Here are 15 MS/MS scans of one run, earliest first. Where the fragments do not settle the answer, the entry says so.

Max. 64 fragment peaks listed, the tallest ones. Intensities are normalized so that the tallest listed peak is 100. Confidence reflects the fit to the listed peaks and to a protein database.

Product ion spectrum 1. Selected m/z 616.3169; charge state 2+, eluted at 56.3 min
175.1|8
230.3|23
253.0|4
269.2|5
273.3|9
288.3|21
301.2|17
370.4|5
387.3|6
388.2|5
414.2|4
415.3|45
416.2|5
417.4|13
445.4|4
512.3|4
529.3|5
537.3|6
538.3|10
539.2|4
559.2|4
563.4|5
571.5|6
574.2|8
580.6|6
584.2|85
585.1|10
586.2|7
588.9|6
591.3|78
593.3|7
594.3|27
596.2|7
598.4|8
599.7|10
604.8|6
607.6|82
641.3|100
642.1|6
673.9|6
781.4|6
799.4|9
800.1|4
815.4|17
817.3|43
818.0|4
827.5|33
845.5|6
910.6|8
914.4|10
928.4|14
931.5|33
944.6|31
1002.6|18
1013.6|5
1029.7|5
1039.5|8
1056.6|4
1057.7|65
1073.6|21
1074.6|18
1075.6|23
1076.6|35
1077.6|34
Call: [+229.1629]-ANPQ[+0.9840]WTER
ID confidence: 99%
Mods: a TMT 6/10/11-plex tag on the N-terminus and deamidation on Q4; Error: -0.3 ppm; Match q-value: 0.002; Order not fixed by the main ion series: none
Labelled peaks: 175.1 is y1, 591.3 is y4, 817.3 is y6, 931.5 is y7, 301.2 is b1, 415.3 is b2, 512.3 is b3, 641.3 is b4, 827.5 is b5, 928.4 is b6, 574.2 is y4-NH3, 914.4 is y7-NH3, 1039.5 is b7-H2O, 273.3 is a1, 799.4 is y6-H2O or a5, 607.6 is precursor-H2O++, 416.2 is b2 isotope

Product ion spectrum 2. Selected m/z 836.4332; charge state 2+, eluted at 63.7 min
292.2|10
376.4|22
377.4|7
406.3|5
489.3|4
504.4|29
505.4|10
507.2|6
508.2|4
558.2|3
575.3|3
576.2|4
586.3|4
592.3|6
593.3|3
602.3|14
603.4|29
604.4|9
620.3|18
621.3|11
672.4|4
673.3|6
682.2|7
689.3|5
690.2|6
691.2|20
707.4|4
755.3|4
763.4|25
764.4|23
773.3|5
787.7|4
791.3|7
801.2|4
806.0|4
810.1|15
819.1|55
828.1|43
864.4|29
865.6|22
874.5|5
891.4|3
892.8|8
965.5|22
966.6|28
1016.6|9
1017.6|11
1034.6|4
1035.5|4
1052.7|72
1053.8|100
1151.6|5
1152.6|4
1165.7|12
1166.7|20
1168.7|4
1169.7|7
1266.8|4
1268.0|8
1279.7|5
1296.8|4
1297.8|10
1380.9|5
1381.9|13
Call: YQNTLSTTC[+57.0215]VQK[+229.1629]
ID confidence: 99%
Mods: carbamidomethylation on C9 and a TMT 6/10/11-plex tag on K12; Error: +1.1 ppm; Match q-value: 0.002; Order not fixed by the main ion series: Y1-Q2
Labelled peaks: 376.4 is y1, 504.4 is y2, 603.4 is y3, 763.4 is y4, 864.4 is y5, 965.5 is y6, 1052.7 is y7, 1165.7 is y8, 1266.8 is y9, 1380.9 is y10, 691.2 is y10++, 292.2 is b2, 406.3 is b3, 507.2 is b4, 620.3 is b5, 707.4 is b6, 1168.7 is b10, 586.3 is y3-NH3, 1034.6 is y7-H2O, 1035.5 is y7-NH3, 489.3 is b4-H2O, 602.3 is b5-H2O, 689.3 is b6-H2O, 690.2 is b6-NH3, 791.3 is b7-NH3, 891.4 is b8-H2O, 1151.6 is b10-NH3, 1279.7 is b11-NH3, 592.3 is a5, 377.4 is y1 isotope, 505.4 is y2 isotope, 604.4 is y3 isotope, 1152.6 is b10-NH3 isotope

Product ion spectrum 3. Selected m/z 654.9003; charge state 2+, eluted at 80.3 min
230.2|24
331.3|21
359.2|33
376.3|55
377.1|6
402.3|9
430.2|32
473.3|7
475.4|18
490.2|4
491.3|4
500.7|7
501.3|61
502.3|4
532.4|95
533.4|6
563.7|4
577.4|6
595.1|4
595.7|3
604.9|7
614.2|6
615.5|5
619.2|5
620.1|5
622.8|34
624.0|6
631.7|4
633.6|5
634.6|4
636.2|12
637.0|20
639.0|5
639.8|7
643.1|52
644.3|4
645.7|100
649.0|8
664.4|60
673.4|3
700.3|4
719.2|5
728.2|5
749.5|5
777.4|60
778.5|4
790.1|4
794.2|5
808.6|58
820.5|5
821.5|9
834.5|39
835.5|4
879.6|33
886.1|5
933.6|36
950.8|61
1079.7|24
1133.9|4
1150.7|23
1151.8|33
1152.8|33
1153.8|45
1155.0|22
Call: [+229.1629]-Q[+0.9840]AAYIGVK[+229.1629]
ID confidence: 99%
Mods: a TMT 6/10/11-plex tag on the N-terminus, deamidation on Q1 and a TMT 6/10/11-plex tag on K8; Error: +0.4 ppm; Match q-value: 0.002; Order not fixed by the main ion series: none
Labelled peaks: 376.3 is y1, 475.4 is y2, 532.4 is y3, 808.6 is y5, 879.6 is y6, 950.8 is y7, 359.2 is b1, 430.2 is b2, 501.3 is b3, 664.4 is b4, 777.4 is b5, 834.5 is b6, 933.6 is b7, 331.3 is a1, 402.3 is a2, 473.3 is a3, 749.5 is a5, 645.7 is precursor-H2O++, 377.1 is y1 isotope, 502.3 is b3 isotope, 533.4 is y3 isotope, 778.5 is b5 isotope, 835.5 is b6 isotope

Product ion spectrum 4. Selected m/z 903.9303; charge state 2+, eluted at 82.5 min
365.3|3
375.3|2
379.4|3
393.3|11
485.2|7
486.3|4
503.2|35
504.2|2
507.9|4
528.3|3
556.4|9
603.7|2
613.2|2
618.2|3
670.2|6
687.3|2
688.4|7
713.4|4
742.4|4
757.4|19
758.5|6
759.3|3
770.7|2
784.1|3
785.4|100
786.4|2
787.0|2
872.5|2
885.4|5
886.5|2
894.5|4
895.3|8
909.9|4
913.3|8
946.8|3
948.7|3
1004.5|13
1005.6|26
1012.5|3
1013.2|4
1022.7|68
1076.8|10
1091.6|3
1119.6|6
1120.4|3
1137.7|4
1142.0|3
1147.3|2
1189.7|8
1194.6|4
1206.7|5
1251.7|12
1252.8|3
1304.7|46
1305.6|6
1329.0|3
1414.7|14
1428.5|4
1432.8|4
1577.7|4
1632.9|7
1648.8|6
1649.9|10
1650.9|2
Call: [+229.1629]-YYGGN[+0.9840]QYIDQAER
ID confidence: 99%
Mods: a TMT 6/10/11-plex tag on the N-terminus and deamidation on N5; Error: +2.1 ppm; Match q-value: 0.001; Order not fixed by the main ion series: A11-E12
Labelled peaks: 375.3 is y3, 503.2 is y4, 618.2 is y5, 894.5 is y7, 1022.7 is y8, 1137.7 is y9, 1194.6 is y10, 1251.7 is y11, 1414.7 is y12, 393.3 is b1, 556.4 is b2, 785.4 is b5, 913.3 is b6, 1076.8 is b7, 1189.7 is b8, 1304.7 is b9, 1432.8 is b10, 1632.9 is b12, 713.4 is y6-H2O, 1004.5 is y8-H2O, 1005.6 is y8-NH3, 1119.6 is y9-H2O, 365.3 is a1, 528.3 is a2, 757.4 is a5, 504.2 is y4 isotope, 786.4 is b5 isotope, 1120.4 is y9-H2O isotope, 1252.8 is y11 isotope, 1305.6 is b9 isotope

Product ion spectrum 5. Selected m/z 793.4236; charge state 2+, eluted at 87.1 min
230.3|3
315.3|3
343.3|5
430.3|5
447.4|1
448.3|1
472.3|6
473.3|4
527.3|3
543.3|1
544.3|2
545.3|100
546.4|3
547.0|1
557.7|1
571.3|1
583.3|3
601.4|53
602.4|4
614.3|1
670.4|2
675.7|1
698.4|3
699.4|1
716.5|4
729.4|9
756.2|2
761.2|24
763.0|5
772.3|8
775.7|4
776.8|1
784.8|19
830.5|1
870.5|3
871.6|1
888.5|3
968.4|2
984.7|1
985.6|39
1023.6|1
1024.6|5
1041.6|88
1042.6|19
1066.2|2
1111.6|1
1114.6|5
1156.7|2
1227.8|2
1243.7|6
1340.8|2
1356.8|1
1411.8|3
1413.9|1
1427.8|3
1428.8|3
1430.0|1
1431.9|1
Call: [+229.1629]-ISDPNNN[+0.9840]ELLAR
ID confidence: 99%
Mods: a TMT 6/10/11-plex tag on the N-terminus and deamidation on N7; Error: +1.0 ppm; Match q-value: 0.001; Order not fixed by the main ion series: P4-N6, L10-A11
Labelled peaks: 472.3 is y4, 601.4 is y5, 716.5 is y6, 1041.6 is y9, 1243.7 is y11, 343.3 is b1, 430.3 is b2, 545.3 is b3, 870.5 is b6, 985.6 is b7, 1114.6 is b8, 1227.8 is b9, 1411.8 is b11, 698.4 is y6-H2O, 1023.6 is y9-H2O, 1024.6 is y9-NH3, 527.3 is b3-H2O, 968.4 is b7-NH3, 315.3 is a1, 784.8 is precursor-H2O++, 546.4 is b3 isotope, 602.4 is y5 isotope, 871.6 is b6 isotope, 1042.6 is y9 isotope

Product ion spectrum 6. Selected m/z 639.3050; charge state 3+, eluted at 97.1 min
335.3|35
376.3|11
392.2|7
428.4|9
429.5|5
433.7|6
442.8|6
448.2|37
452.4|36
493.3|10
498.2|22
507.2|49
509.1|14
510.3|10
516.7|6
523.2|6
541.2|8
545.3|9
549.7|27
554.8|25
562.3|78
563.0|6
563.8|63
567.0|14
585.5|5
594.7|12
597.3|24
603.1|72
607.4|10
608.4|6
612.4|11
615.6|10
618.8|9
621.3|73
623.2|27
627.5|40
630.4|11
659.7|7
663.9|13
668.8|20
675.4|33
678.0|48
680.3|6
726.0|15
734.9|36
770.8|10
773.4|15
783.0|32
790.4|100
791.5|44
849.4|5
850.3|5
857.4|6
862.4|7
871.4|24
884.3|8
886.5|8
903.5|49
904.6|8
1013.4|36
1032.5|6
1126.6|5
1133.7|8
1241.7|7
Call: THDGVLC[+57.0215]TEIDLNLC[+57.0215]R
ID confidence: 99%
Mods: carbamidomethylation on C7 and carbamidomethylation on C15; Error: +0.2 ppm; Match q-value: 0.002; Order not fixed by the main ion series: T1-L6
Labelled peaks: 335.3 is y2, 448.2 is y3, 562.3 is y4, 675.4 is y5, 790.4 is y6, 903.5 is y7, 452.4 is y7++, 1032.5 is y8, 516.7 is y8++, 1133.7 is y9, 623.2 is b6, 392.2 is b7++, 884.3 is b8, 442.8 is b8++, 1013.4 is b9, 507.2 is b9++, 1126.6 is b10, 563.8 is b10++, 1241.7 is b11, 621.3 is b11++, 678.0 is b12++, 734.9 is b13++, 871.4 is b15++, 545.3 is y4-NH3, 886.5 is y7-NH3, 433.7 is b8-H2O++, 498.2 is b9-H2O++, 554.8 is b10-H2O++, 612.4 is b11-H2O++, 668.8 is b12-H2O++, 726.0 is b13-H2O++, 862.4 is b15-H2O++, 904.6 is y7 isotope

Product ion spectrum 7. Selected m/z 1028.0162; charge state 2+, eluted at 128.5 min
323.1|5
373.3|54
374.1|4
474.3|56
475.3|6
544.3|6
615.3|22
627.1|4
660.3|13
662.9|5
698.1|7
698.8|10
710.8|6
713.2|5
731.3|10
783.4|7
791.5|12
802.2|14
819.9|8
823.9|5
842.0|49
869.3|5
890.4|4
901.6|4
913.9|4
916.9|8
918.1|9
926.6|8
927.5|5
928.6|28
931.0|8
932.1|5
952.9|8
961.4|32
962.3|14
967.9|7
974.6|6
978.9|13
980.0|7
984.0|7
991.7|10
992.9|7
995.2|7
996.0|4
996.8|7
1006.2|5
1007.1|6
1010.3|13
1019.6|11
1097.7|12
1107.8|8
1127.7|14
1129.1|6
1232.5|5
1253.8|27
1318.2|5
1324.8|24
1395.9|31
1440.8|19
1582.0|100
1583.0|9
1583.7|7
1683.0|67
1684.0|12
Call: [+229.1629]-GVASAPTDPEVAAWTPAAD
ID confidence: 99%
Mods: a TMT 6/10/11-plex tag on the N-terminus; Error: +0.9 ppm; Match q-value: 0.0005; Order not fixed by the main ion series: G1-S4, P6-D8, P9-E10, P16-D19
Labelled peaks: 373.3 is y4, 474.3 is y5, 660.3 is y6, 731.3 is y7, 901.6 is y9, 1127.7 is y11, 1440.8 is y14, 544.3 is b4, 928.6 is b8, 1253.8 is b11, 1324.8 is b12, 1395.9 is b13, 1582.0 is b14, 1683.0 is b15, 475.3 is y5 isotope, 1583.0 is b14 isotope, 1684.0 is b15 isotope

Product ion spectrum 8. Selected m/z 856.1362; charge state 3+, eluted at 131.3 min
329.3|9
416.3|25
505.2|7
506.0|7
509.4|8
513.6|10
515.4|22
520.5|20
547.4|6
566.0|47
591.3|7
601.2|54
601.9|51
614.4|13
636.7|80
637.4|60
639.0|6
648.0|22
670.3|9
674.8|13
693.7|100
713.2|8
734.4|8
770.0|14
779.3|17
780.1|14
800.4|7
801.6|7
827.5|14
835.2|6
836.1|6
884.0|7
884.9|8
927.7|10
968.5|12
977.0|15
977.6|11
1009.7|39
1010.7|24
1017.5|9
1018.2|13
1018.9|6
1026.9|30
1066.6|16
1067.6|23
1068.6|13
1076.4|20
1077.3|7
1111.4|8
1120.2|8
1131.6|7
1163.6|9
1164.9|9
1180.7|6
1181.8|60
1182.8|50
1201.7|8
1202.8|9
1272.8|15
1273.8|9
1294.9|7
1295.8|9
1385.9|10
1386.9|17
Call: [+229.1629]-LVAGTDAC[+57.0215]LAAIN[+0.9840]GPAQVVVSGPR
ID confidence: 75%
Close rivals: [+229.1629]-LVAGTDAC[+57.0215]LAAINGPAQ[+0.9840]VVVSGPR (10%)
The peaks do not settle the modification site.
Labelled peaks (top candidate): 329.3 is y3, 416.3 is y4, 515.4 is y5, 614.4 is y6, 1009.7 is y10, 1066.6 is y11, 1181.8 is y12, 591.3 is y12++, 1294.9 is y13, 648.0 is y13++, 513.6 is b3, 1017.5 is b8, 566.0 is b9++, 1201.7 is b10, 1272.8 is b11, 1385.9 is b12, 693.7 is b12++, 927.7 is b17++, 977.0 is b18++, 1026.9 is b19++, 1076.4 is b20++, 639.0 is y13-H2O++, 1010.7 is y10 isotope, 1182.8 is y12 isotope, 1273.8 is b11 isotope

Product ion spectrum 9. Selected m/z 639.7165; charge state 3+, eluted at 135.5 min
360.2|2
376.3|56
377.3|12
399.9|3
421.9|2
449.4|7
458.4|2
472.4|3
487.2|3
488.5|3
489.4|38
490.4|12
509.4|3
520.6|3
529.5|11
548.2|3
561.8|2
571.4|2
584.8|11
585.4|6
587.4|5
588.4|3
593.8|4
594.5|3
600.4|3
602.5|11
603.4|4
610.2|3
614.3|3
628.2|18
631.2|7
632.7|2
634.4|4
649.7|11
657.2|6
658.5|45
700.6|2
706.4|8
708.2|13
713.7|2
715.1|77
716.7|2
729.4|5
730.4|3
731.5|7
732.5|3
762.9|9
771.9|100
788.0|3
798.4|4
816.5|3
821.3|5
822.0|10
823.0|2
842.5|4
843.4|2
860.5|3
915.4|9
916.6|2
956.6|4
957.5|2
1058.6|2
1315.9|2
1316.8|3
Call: [+229.1629]-SALLDLNTEELIK[+229.1629]
ID confidence: 99%
Mods: a TMT 6/10/11-plex tag on the N-terminus and a TMT 6/10/11-plex tag on K13; Error: +2.1 ppm; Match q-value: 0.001; Order not fixed by the main ion series: S1-L4, L6-N7
Labelled peaks: 376.3 is y1, 489.4 is y2, 602.5 is y3, 731.5 is y4, 860.5 is y5, 614.3 is b4, 729.4 is b5, 956.6 is b7, 593.8 is b9++, 1315.9 is b10, 658.5 is b10++, 715.1 is b11++, 771.9 is b12++, 584.8 is b9-H2O++, 360.2 is a2, 529.5 is b8++ or y7-H2O++, 649.7 is b10-H2O++ or b10-NH3++, 762.9 is b12-H2O++ or b12-NH3++, 377.3 is y1 isotope, 490.4 is y2 isotope, 603.4 is y3 isotope, 730.4 is b5 isotope, 732.5 is y4 isotope, 957.5 is b7 isotope

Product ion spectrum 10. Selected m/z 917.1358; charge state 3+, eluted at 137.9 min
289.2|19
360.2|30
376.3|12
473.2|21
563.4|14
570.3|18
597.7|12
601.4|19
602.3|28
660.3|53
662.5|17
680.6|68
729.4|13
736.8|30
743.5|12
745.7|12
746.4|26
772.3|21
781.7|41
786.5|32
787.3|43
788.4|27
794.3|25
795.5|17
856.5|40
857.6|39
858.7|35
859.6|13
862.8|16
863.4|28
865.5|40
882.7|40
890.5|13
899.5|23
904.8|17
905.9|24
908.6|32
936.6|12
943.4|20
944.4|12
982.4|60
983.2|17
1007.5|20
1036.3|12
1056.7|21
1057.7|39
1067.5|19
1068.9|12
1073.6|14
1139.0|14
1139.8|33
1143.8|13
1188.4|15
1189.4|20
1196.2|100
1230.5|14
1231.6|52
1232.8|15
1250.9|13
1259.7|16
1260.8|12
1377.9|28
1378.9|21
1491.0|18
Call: [+229.1629]-EEATPVSLSSFLADSQ[+0.9840]AGQQLANR
ID confidence: 75%
Close rivals: [+229.1629]-EEATPVSLSSFLADSQAGQQ[+0.9840]LANR (10%); [+229.1629]-EEATPVSLSSFLADSQAGQ[+0.9840]QLANR (10%)
The peaks do not settle the modification site.
Labelled peaks (top candidate): 289.2 is y2, 360.2 is y3, 473.2 is y4, 601.4 is y5, 729.4 is y6, 786.5 is y7, 1073.6 is y10, 1259.7 is y12, 1196.2 is y23++, 660.3 is b4, 856.5 is b6, 943.4 is b7, 1056.7 is b8, 1377.9 is b11, 1491.0 is b12, 746.4 is b12++, 781.7 is b13++, 882.7 is b15++, 982.4 is b17++, 1139.0 is b20++, 944.4 is b7 isotope, 1260.8 is y12 isotope, 1378.9 is b11 isotope

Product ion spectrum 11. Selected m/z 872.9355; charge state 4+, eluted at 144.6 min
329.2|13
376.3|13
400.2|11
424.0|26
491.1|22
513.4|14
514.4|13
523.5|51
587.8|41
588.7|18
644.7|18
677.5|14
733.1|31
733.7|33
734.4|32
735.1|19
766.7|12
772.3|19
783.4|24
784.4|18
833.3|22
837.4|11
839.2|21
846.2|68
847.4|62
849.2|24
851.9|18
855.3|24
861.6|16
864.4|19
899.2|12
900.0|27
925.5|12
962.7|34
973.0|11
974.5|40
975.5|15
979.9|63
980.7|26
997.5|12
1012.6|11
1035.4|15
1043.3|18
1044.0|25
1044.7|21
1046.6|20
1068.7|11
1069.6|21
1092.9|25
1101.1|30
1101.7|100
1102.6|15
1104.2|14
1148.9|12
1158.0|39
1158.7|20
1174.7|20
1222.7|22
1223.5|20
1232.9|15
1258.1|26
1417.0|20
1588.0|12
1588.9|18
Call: [+229.1629]-IC[+57.0215]DDIQAELDQC[+57.0215]TTQFQLVHAEVQQLR at M+1
ID confidence: 75%
Close rivals: [+229.1629]-IC[+57.0215]DDIQAELDQC[+57.0215]TTQ[+0.9840]FQLVHAEVQQLR (5%)
A deamidated peptide is hard to tell from a heavier isotope of the unmodified one.
Labelled peaks (top candidate): 772.3 is y6, 849.2 is y14++, 900.0 is y15++, 979.9 is y16++, 1044.0 is y17++, 1101.1 is y18++, 1158.0 is y19++, 1258.1 is y21++, 733.1 is b4, 846.2 is b5, 974.5 is b6, 523.5 is b7++, 587.8 is b8++, 734.4 is y18+++ or y12++, 1174.7 is b8 or y10-H2O, 975.5 is b6 isotope

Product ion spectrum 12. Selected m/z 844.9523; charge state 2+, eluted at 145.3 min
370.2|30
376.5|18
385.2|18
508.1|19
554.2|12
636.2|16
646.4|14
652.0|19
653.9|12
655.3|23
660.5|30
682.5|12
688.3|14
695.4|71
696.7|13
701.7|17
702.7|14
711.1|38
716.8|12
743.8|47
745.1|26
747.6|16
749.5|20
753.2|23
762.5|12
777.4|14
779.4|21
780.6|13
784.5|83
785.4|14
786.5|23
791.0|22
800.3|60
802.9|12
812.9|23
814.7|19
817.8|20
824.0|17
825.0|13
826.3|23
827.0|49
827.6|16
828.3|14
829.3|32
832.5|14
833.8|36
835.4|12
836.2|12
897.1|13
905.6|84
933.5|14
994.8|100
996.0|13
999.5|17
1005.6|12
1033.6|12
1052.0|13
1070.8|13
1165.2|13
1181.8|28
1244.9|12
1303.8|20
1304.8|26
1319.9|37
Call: [+229.1629]-GGPLTEPLPDITSY
ID confidence: 60%
Labelled peaks: 370.2 is y3, 695.4 is y6, 905.6 is y8, 554.2 is b4, 655.3 is b5, 784.5 is b6, 994.8 is b8, 1319.9 is b11, 785.4 is b6 isotope

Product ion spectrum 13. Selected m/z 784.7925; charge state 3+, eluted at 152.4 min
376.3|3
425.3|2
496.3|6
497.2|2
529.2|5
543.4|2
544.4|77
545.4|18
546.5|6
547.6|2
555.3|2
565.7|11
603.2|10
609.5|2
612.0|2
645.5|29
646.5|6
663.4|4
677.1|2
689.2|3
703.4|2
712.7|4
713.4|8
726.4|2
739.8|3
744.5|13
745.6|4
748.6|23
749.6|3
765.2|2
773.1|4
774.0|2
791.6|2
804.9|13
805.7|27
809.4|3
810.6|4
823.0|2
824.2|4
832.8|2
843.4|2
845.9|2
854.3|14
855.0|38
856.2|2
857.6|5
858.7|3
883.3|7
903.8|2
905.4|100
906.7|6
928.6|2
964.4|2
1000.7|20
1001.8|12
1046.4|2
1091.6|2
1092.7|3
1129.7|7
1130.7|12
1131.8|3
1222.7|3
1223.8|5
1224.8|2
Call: [+229.1629]-LEAC[+57.0215]PTVPDLVAIVTPAK[+229.1629]
ID confidence: 99%
Mods: a TMT 6/10/11-plex tag on the N-terminus, carbamidomethylation on C4 and a TMT 6/10/11-plex tag on K18; Error: +0.7 ppm; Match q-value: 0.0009; Order not fixed by the main ion series: L1-A3, P5-V7, P8-L10, P16-A17
Labelled peaks: 376.3 is y1, 544.4 is y3, 645.5 is y4, 744.5 is y5, 857.6 is y6, 928.6 is y7, 543.4 is b3, 703.4 is b4, 1000.7 is b7, 663.4 is b10++, 748.6 is b12++, 804.9 is b13++, 854.3 is b14++, 905.4 is b15++ or y15++, 545.4 is y3 isotope, 646.5 is y4 isotope, 745.6 is y5 isotope, 858.7 is y6 isotope, 1001.8 is b7 isotope

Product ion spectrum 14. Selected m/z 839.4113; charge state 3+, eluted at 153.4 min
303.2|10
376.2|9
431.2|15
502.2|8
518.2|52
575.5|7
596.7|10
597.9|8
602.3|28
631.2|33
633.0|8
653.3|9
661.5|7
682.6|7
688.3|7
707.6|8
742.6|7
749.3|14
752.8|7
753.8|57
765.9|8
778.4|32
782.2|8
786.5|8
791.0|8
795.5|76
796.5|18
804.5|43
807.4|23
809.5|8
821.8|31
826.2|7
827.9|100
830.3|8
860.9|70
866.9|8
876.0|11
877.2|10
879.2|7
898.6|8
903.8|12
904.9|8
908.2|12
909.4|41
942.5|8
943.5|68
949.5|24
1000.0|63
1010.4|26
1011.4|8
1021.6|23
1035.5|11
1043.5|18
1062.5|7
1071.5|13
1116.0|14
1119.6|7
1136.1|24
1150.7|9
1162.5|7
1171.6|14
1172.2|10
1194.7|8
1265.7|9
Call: [+229.1629]-GMM[+15.9949]GGQTLEDQLTMFLSQGAR
ID confidence: 55%
Close rivals: [+229.1629]-GM[+15.9949]MGGQTLEDQLTMFLSQGAR (45%)
The peaks do not settle the modification site.
Labelled peaks (top candidate): 303.2 is y3, 431.2 is y4, 518.2 is y5, 631.2 is y6, 778.4 is y7, 909.4 is y8, 1010.4 is y9, 1116.0 is y20++, 807.4 is b6, 908.2 is b7, 1021.6 is b8, 753.8 is b12++, 804.5 is b13++, 943.5 is b15++, 1000.0 is b16++, 1043.5 is b17++, 1136.1 is b19++, 1171.6 is b20++, 688.3 is b11-H2O++, 795.5 is b13-H2O++, 860.9 is b14-H2O++, 1162.5 is b20-H2O++, 1011.4 is y9 isotope

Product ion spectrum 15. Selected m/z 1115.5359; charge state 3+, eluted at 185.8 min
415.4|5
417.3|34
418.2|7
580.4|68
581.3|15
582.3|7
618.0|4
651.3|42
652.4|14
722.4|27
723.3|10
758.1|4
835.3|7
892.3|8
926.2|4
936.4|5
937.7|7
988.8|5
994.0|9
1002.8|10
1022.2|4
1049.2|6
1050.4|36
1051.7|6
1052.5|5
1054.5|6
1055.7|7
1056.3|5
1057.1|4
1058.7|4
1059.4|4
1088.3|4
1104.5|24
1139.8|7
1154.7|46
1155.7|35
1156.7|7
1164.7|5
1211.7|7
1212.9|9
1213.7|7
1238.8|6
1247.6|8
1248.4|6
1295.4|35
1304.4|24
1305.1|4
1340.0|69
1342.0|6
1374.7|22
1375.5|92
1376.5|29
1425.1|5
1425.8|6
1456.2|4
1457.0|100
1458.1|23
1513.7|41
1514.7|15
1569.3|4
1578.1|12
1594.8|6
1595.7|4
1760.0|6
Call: [+229.1629]-QEEFEYVPYVEEM[+15.9949]TLC[+57.0215]DTLAAYLER at M+1
ID confidence: 90%
Mods: a TMT 6/10/11-plex tag on the N-terminus, oxidation on M13 and carbamidomethylation on C16; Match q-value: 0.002; Order not fixed by the main ion series: Q1-E5, P8-V10, E11-M13, T14-L15, L23-R25
Labelled peaks: 417.3 is y3, 580.4 is y4, 651.3 is y5, 722.4 is y6, 835.3 is y7, 936.4 is y8, 1051.7 is y9, 1211.7 is y10, 1425.8 is y12, 892.3 is b5, 1055.7 is b6, 1154.7 is b7, 1513.7 is b10, 418.2 is y3 isotope, 581.3 is y4 isotope, 652.4 is y5 isotope, 723.3 is y6 isotope, 1155.7 is b7 isotope, 1514.7 is b10 isotope

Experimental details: Sample organism: Paratrimastix pyriformis. Sample details: material: cells; tmt channels: differential centrifugation subcellular fractions (LOPIT). The proteins were cleaved with trypsin. Instrument: Orbitrap Fusion; fragmentation: CID. MS2 resolution: low (0.5 m/z tolerance).